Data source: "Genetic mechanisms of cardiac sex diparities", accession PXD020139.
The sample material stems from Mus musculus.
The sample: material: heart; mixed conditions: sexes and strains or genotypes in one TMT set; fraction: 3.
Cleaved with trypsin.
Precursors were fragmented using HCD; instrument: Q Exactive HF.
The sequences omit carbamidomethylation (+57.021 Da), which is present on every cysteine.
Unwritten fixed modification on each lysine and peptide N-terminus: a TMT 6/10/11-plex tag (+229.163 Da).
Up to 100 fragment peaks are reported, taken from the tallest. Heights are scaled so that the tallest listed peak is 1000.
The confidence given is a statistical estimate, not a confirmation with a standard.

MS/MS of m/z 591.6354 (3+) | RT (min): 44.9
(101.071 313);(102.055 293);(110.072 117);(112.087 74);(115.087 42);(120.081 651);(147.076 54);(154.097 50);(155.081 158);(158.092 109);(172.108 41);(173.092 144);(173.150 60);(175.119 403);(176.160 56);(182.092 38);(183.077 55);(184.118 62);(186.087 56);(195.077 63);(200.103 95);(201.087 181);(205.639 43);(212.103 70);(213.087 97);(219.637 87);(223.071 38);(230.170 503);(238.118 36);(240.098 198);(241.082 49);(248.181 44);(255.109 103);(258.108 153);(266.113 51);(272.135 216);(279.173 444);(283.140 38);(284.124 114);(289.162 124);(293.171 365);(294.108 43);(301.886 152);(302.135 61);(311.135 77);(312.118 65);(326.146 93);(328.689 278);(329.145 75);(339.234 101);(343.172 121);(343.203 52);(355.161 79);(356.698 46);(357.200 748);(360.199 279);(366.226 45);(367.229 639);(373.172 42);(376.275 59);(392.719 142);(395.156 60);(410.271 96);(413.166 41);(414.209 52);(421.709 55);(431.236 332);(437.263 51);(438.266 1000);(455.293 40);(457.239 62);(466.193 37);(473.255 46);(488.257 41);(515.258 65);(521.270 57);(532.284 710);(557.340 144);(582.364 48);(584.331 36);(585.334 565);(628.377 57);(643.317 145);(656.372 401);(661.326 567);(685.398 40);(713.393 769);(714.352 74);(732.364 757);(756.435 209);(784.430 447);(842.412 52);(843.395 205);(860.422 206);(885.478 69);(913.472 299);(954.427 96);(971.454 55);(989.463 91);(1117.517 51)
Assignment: unidentified
Precursor neutral mass: 1771.884 Da